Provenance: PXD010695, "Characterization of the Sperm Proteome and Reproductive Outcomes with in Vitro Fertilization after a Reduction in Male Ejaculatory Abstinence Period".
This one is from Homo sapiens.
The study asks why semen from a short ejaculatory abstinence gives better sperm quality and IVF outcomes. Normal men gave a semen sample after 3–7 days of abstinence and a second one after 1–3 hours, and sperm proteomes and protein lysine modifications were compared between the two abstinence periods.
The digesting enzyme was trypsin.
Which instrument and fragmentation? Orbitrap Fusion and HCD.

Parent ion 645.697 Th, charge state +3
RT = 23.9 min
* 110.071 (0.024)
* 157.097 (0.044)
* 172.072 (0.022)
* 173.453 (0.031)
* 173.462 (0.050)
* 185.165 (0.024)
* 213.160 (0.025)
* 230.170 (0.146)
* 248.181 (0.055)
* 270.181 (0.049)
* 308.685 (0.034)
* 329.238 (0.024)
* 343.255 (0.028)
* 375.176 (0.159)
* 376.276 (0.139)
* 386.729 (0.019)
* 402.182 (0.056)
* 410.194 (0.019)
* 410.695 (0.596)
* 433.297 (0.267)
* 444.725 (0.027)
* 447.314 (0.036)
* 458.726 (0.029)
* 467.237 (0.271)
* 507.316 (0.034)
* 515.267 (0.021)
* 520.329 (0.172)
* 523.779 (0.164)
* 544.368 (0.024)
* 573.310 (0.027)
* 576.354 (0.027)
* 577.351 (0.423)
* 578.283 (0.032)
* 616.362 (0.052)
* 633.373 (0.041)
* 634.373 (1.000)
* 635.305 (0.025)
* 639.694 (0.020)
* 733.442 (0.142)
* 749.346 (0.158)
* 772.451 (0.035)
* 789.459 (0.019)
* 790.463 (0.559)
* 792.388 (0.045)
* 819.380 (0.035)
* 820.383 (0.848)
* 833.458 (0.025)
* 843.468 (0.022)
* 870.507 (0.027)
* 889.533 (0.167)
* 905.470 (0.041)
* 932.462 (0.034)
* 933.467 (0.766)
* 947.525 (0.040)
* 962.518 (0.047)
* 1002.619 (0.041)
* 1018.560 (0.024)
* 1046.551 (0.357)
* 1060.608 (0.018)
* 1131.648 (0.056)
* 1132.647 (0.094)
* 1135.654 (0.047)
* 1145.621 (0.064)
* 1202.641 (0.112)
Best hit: [TMT6plex]-TSC[Carbamidomethyl]GNALLVGVGGSGK[TMT6plex]
Confidence: firm
Modifications: a TMT 6/10/11-plex tag on the N-terminus, carbamidomethylation on C3 and a TMT 6/10/11-plex tag on K16 | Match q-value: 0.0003 | Source protein: Dynein axonemal heavy chain 8 (DNAH8, Q96JB1) | Species: Homo sapiens | Measured neutral mass: 1934.069 Da
Peaks accounted for:
* 110.071 (0.024) ?
* 157.097 (0.044) int VG
* 172.072 (0.022) int GN
* 173.453 (0.031) ?
* 173.462 (0.050) ?
* 185.165 (0.024) int LV-CO
* 213.160 (0.025) int LV
* 230.170 (0.146) whole tag
* 248.181 (0.055) ?
* 270.181 (0.049) int LVG
* 308.685 (0.034) y5-H2O^2
* 329.238 (0.024) ?
* 343.255 (0.028) ?
* 375.176 (0.159) ?
* 376.276 (0.139) y1
* 386.729 (0.019) y7-H2O^2
* 402.182 (0.056) ?
* 410.194 (0.019) ?
* 410.695 (0.596) ?
* 433.297 (0.267) y2
* 444.725 (0.027) ?
* 447.314 (0.036) ?
* 458.726 (0.029) ?
* 467.237 (0.271) ?
* 507.316 (0.034) ?
* 515.267 (0.021) ?
* 520.329 (0.172) y3
* 523.779 (0.164) ?
* 544.368 (0.024) ?
* 573.310 (0.027) ?
* 576.354 (0.027) ?
* 577.351 (0.423) y4
* 578.283 (0.032) b3
* 616.362 (0.052) y5-H2O
* 633.373 (0.041) ?
* 634.373 (1.000) y5
* 635.305 (0.025) b4
* 639.694 (0.020) p-H2O^3
* 733.442 (0.142) y6
* 749.346 (0.158) b5
* 772.451 (0.035) y7-H2O
* 789.459 (0.019) ?
* 790.463 (0.559) y7
* 792.388 (0.045) a6
* 819.380 (0.035) ?
* 820.383 (0.848) b6
* 833.458 (0.025) ?
* 843.468 (0.022) ?
* 870.507 (0.027) ?
* 889.533 (0.167) y8
* 905.470 (0.041) a7
* 932.462 (0.034) ?
* 933.467 (0.766) b7
* 947.525 (0.040) ?
* 962.518 (0.047) ?
* 1002.619 (0.041) y9
* 1018.560 (0.024) a8
* 1046.551 (0.357) b8
* 1060.608 (0.018) ?
* 1131.648 (0.056) ?
* 1132.647 (0.094) ?
* 1135.654 (0.047) ?
* 1145.621 (0.064) b9
* 1202.641 (0.112) b10